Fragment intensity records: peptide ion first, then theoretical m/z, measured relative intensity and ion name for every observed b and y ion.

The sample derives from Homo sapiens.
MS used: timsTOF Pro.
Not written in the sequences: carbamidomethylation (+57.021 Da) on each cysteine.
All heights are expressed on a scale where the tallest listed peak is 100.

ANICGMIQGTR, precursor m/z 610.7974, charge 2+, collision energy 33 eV
299.171/32 [b3]
333.188/70 [y3]
461.247/49 [y4]
574.331/34 [y5]
705.371/14 [y6]
762.393/81 [y7]
922.423/100 [y8]
1035.507/38 [y9]
1046.476/19 [b10]

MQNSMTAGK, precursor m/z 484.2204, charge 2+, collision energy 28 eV
275.171/87 [y3]
376.219/61 [y4]
461.181/60 [b4]
594.292/53 [y6]
708.334/77 [y7]
821.328/45 [b8]
836.393/100 [y8]

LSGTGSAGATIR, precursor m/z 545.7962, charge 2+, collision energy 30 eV
201.123/6 [b2]
258.145/8 [b3]
288.203/5 [y2]
359.193/11 [b4]
389.251/7 [y3]
416.214/4 [b5]
460.288/12 [y4]
503.246/6 [b6]
517.309/32 [y5]
588.346/29 [y6]
675.378/43 [y7]
702.342/5 [b9]
732.400/100 [y8]
803.389/1 [b10]
833.448/23 [y9]
890.469/54 [y10]
977.501/47 [y11]

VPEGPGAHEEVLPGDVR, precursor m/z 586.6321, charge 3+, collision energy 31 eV
274.187/87 [y2]
502.228/50 [b10(2+)]
507.267/18 [y9(2+)]
543.289/100 [y5]
551.762/26 [b11(2+)]
656.373/24 [y6]
688.352/50 [y13(2+)]
716.863/65 [y14(2+)]
755.441/93 [y7]
781.384/37 [y15(2+)]
829.910/31 [y16(2+)]
884.484/31 [y8]
1003.448/3 [b10]
1013.526/38 [y9]
1102.516/13 [b11]
1150.585/16 [y10]
1221.622/11 [y11]
1375.696/12 [y13]

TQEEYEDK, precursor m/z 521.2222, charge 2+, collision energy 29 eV
230.114/100 [b2]
262.140/66 [y2]
359.156/47 [b3]
391.182/45 [y3]
554.246/57 [y4]
683.288/22 [y5]
780.305/6 [b6]
812.331/49 [y6]
940.389/34 [y7]

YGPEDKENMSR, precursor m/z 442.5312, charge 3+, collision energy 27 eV
262.151/27 [y2]
440.203/78 [y7(2+)]
507.234/50 [y4]
553.251/100 [y9(2+)]
581.761/85 [y10(2+)]
636.277/42 [y5]
764.372/77 [y6]
879.399/32 [y7]
1008.441/44 [y8]

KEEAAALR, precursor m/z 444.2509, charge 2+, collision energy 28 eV
258.145/31 [b2]
288.203/32 [y2]
458.225/41 [b4]
600.299/37 [b6]
630.357/100 [y6]
713.383/22 [b7]
759.400/97 [y7]

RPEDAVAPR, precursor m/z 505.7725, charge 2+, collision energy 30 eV
343.209/42 [y3]
383.204/48 [b3]
498.231/19 [b4]
513.314/100 [y5]
628.341/46 [y6]
668.336/45 [b6]
739.373/86 [b7]
757.384/58 [y7]
836.426/27 [b8]
854.437/51 [y8]

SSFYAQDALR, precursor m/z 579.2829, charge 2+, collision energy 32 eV
288.203/26 [y2]
322.140/36 [b3]
474.267/18 [y4]
602.326/14 [y5]
673.363/100 [y6]
836.426/17 [y7]
983.495/27 [y8]

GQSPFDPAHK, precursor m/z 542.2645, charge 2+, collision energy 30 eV
273.119/35 [b3]
355.209/46 [y3]
452.262/51 [y4]
567.289/12 [y5]
714.357/100 [y6]
811.410/72 [y7]
898.442/43 [y8]

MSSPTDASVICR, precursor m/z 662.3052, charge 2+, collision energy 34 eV
335.150/58 [y2]
448.234/47 [y3]
504.212/34 [b5]
547.302/84 [y4]
634.334/38 [y5]
705.371/100 [y6]
820.398/89 [y7]
921.446/41 [y8]
1018.499/90 [y9]
1105.531/23 [y10]
1192.563/6 [y11]

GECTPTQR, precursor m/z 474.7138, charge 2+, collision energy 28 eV
303.178/100 [y2]
404.225/52 [y3]
501.278/48 [y4]
602.326/51 [y5]
762.356/35 [y6]